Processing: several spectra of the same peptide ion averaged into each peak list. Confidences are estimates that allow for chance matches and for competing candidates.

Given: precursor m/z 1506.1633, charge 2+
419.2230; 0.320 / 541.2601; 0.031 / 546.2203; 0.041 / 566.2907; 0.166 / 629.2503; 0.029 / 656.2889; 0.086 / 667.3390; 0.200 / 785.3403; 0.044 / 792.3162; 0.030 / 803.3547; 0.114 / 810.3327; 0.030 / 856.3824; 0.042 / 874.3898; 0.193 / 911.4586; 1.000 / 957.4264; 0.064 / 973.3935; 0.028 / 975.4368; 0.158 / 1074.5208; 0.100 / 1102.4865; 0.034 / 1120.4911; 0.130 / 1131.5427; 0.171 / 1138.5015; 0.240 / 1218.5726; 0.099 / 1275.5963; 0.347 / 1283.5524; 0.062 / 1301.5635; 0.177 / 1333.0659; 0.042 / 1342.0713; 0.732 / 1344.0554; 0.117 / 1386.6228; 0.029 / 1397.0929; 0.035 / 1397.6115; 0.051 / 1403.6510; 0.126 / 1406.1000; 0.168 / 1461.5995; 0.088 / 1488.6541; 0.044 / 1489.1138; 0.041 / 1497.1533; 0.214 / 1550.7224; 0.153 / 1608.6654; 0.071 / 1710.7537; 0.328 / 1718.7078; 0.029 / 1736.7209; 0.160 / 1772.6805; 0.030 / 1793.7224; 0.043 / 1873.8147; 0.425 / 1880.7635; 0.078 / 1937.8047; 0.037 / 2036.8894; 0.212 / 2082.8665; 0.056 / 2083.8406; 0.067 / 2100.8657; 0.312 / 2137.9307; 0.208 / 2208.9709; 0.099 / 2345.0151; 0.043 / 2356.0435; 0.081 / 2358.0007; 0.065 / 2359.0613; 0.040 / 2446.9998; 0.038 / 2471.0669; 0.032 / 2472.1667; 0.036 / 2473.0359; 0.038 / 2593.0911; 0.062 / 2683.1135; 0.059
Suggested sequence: SLQPDDFATYYC[+57.0215]FQGSGYPFTFGGGTK
Estimated confidence: 0.99
Explained intensity: 92%
Order not shown by the fragments: S1-L2, P4-D5, P19-F20, G23-K27
Peak labels: 419.2230 -> y5+, 566.2907 -> y6+, 667.3390 -> y7+, 911.4586 -> y9+, 1074.5208 -> y10+, 1131.5427 -> y11+, 1218.5726 -> y12+, 1275.5963 -> y13+, 1403.6510 -> y14+, 1550.7224 -> y15+, 1710.7537 -> y16+, 1873.8147 -> y17+, 2036.8894 -> y18+, 2137.9307 -> y19+, 2208.9709 -> y20+, 2356.0435 -> y21+, 2471.0669 -> y22+, 2683.1135 -> y24+, 1342.0713 -> y24++, 1406.1000 -> y25++, 541.2601 -> b5+, 656.2889 -> b6+, 803.3547 -> b7+, 874.3898 -> b8+, 975.4368 -> b9+, 1138.5015 -> b10+, 1301.5635 -> b11+, 1461.5995 -> b12+, 1608.6654 -> b13+, 1736.7209 -> b14+, 1880.7635 -> b16+, 1937.8047 -> b17+, 2100.8657 -> b18+, 2593.0911 -> b22+, 1386.6228 -> y14-NH3+, 1333.0659 -> y24-H2O++, 1397.0929 -> y25-H2O++, 785.3403 -> b7-H2O+, 856.3824 -> b8-H2O+, 957.4264 -> b9-H2O+, 1120.4911 -> b10-H2O+, 1283.5524 -> b11-H2O+, 1718.7078 -> b14-H2O+, 2082.8665 -> b18-H2O+, 2083.8406 -> b18-NH3+, 1497.1533 -> precursor-H2O++, 546.2203 -> int PDDFA, 1397.6115 -> y25-H2O++ iso1

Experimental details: MS2 fragmentation method: HCD.